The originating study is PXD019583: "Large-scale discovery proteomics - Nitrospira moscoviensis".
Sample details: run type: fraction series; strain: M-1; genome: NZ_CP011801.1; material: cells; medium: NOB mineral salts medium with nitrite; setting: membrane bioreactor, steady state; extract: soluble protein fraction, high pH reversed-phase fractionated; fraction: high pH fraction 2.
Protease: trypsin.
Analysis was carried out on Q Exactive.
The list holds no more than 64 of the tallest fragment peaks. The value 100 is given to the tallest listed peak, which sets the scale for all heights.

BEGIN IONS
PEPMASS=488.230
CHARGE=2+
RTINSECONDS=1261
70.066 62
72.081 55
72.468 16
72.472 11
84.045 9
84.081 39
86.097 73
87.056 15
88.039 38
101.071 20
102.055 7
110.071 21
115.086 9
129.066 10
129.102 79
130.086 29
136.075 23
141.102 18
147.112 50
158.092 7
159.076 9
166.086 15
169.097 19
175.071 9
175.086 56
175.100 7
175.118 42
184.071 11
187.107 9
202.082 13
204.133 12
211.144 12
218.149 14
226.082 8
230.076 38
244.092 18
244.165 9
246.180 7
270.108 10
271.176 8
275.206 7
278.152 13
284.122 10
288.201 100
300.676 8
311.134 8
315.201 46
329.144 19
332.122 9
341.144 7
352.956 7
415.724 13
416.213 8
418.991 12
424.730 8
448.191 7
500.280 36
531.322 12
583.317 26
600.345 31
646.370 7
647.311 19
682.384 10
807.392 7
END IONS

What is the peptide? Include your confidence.
NDVM[Oxidation]PDLR - 99%

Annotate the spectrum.
175.12 -> y1+, 288.20 -> y2+, 500.28 -> y4+, 647.31 -> y5+, 230.08 -> b2+, 329.14 -> b3+, 158.09 -> y1-NH3+, 271.18 -> y2-NH3+, 583.32 -> y5-CH4SO+, 682.38 -> y6-CH4SO+, 311.13 -> b3-H2O+, 87.06 -> a1+, 202.08 -> a2+, 70.07 -> immonium P, 72.08 -> immonium V, 86.10 -> immonium L/I, 88.04 -> immonium D

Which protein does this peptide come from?
Plastocyanin-like domain-containing protein (NITMOv2_3660, A0A0K2GHG0), residues 543 to 550.

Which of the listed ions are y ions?
y1, y2, y4 and y5.